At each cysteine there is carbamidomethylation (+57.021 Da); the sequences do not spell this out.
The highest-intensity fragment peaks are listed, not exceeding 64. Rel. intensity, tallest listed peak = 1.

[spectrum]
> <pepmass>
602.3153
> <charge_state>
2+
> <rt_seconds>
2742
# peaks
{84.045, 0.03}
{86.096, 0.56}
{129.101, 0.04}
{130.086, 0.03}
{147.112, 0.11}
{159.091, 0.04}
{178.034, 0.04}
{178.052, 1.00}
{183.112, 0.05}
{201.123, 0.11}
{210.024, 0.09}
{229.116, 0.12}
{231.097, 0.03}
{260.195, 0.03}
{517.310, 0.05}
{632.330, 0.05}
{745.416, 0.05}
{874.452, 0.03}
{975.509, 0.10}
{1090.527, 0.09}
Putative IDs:
1. IDTEIDWAIK (prob. 99%)
Chemical formula: C55H86N12O18
Calculated mass: 1202.6183 Da
Precursor mass error: -1.9 ppm
From protein: Pup--protein ligase (pafA, A0A9R0NZE2)
Residues: 321-330
Taxon: Amycolatopsis mediterranei
Measured neutral mass: 1202.616 Da
Residues whose order the peaks leave open: W7-A8
Ions assigned:
  84.045 immonium E-H2O
  86.096 immonium L/I
  129.101 y1-H2O
  130.086 y1-NH3
  147.112 y1
  159.091 immonium W
  201.123 a2
  229.116 b2
  231.097 int TE
  260.195 y2
  517.310 y4
  632.330 y5
  745.416 y6
  874.452 y7
  975.509 y8
  1090.527 y9

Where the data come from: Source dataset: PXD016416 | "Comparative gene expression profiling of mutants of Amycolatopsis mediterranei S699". The sample analysed here came from Amycolatopsis mediterranei S699. Sample conditions: material: cells. Proteins were digested with trypsin. What were the spectra measured on? Q Exactive.